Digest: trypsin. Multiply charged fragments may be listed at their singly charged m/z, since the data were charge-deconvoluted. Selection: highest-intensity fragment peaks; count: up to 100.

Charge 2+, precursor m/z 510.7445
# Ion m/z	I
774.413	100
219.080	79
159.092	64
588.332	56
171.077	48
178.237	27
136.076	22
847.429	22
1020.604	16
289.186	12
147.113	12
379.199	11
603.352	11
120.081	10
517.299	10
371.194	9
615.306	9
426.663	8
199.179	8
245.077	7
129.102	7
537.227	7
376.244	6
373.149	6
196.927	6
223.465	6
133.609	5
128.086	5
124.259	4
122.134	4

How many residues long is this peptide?
A total of 9 residues.

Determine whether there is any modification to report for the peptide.
None to report.

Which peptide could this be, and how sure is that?
DMWADIAAK
Confidence: almost certain

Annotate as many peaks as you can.
ion	m/z
y1	147.113
y3	289.186
y5	517.299
y6	588.332
y7	774.413
y1-H2O	129.102
y7-NH3++	379.199
a2	219.080
ADIA internal	371.194
WAD internal	373.149
imm. W	159.092

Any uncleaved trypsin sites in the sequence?
None.

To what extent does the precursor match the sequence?
Calculated m/z: 510.7446; error: -0.2 ppm.

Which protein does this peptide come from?
Uncharacterized protein LOC113498285 (LOC113498285, A0A7E5W162, Trichoplusia ni), residues 870 to 878.

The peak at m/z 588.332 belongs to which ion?
m/z 588.332 is due to y6, that is, the last 6 residues (ADIAAK), charge 1+.